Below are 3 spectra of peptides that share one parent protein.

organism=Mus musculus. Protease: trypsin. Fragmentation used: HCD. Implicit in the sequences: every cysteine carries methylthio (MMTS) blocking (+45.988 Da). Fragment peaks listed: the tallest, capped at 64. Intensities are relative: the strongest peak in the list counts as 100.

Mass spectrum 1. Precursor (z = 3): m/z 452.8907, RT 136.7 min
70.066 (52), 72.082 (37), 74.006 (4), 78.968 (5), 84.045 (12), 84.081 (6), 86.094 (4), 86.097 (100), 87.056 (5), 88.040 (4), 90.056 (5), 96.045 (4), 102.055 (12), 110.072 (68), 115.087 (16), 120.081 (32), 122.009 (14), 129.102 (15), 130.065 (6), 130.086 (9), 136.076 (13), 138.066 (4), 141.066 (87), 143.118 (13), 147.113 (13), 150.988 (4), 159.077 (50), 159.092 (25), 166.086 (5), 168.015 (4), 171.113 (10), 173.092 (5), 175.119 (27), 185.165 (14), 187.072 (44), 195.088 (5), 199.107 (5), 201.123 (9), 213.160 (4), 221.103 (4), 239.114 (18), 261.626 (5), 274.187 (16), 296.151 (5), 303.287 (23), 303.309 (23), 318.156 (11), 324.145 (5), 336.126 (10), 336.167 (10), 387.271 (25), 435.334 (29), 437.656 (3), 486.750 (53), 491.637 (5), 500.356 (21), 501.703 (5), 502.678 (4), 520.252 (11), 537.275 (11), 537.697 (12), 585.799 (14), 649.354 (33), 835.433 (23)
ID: ADPTHWCLLVR (prob. 0.99)
Ion assignments:
* 70.066 = immonium P
* 72.082 = immonium V
* 86.097 = immonium L/I
* 88.040 = immonium D
* 110.072 = immonium H
* 159.077 = a2
* 159.092 = immonium W
* 171.113 = PT-CO internal
* 175.119 = y1
* 185.165 = LV-CO internal
* 187.072 = b2
* 199.107 = PT internal
* 213.160 = LV internal
* 221.103 = TH-H2O internal
* 239.114 = TH internal
* 274.187 = y2
* 296.151 = HW-CO internal
* 318.156 = PTH-H2O internal
* 324.145 = HW internal
* 336.167 = PTH internal
* 387.271 = y3
* 486.750 = y7++
* 500.356 = y4
* 537.275 = y8++
* 585.799 = y9++
* 649.354 = y5
* 835.433 = y6

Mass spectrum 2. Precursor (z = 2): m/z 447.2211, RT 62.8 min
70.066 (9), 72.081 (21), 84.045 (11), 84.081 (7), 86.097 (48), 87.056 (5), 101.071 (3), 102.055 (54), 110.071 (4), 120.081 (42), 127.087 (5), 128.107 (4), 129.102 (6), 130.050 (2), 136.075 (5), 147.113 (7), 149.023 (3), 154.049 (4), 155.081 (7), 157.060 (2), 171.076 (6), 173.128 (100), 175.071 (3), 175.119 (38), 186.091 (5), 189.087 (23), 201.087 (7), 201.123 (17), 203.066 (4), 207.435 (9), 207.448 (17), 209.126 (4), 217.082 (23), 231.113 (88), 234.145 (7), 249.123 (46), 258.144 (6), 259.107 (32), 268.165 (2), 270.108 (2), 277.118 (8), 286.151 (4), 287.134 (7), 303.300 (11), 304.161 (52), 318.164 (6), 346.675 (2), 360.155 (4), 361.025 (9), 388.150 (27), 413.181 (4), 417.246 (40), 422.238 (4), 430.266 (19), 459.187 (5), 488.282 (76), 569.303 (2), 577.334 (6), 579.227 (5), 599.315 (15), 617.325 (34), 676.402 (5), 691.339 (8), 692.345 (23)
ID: EFEAIER (prob. 0.99)
Ion assignments:
* 84.045 = immonium E-H2O
* 86.097 = immonium L/I
* 102.055 = a1
* 120.081 = immonium F
* 175.119 = y1
* 201.087 = EA internal
* 249.123 = a2
* 259.107 = b2-H2O
* 277.118 = b2
* 286.151 = y2-H2O
* 287.134 = y2-NH3
* 304.161 = y2
* 388.150 = b3-H2O
* 417.246 = y3
* 459.187 = b4-H2O
* 488.282 = y4
* 599.315 = y5-H2O
* 617.325 = y5

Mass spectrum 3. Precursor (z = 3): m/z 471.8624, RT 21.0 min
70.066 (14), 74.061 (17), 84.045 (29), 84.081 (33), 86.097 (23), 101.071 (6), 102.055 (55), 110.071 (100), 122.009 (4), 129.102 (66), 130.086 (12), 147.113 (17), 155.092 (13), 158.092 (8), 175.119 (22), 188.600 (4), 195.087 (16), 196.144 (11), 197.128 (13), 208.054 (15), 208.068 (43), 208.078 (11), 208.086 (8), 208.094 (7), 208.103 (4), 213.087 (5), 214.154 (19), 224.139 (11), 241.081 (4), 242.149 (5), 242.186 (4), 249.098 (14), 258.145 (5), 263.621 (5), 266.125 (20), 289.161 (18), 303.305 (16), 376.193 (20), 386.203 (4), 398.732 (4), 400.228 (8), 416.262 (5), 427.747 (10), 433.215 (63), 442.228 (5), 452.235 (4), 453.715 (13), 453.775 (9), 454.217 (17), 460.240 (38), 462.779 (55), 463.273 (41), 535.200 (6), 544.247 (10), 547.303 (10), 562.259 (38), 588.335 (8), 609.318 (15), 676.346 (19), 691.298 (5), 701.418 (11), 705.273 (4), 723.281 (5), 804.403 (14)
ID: KAEGCSTEEGSGGR (prob. 0.99)
Ion assignments:
* 74.061 = immonium T
* 84.045 = immonium E-H2O
* 84.081 = immonium K-NH3
* 102.055 = immonium E
* 158.092 = y1-NH3
* 175.119 = y1
* 188.600 = y4++
* 208.103 = y5-H2O++
* 289.161 = y3
* 376.193 = y4
* 386.203 = b4
* 433.215 = y5
* 535.200 = b5
* 544.247 = y6-H2O
* 562.259 = y6
* 691.298 = y7
* 705.273 = b7-H2O
* 723.281 = b7

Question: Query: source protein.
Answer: Cleavage and polyadenylation specificity factor subunit 1 (Cpsf1, Q9EPU4).

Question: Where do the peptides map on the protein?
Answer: ADPTHWCLLVR (777-787), KAEGCSTEEGSGGR (910-923), EFEAIER (1054-1060).

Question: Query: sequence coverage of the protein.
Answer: 32 out of 1441 residues (2%).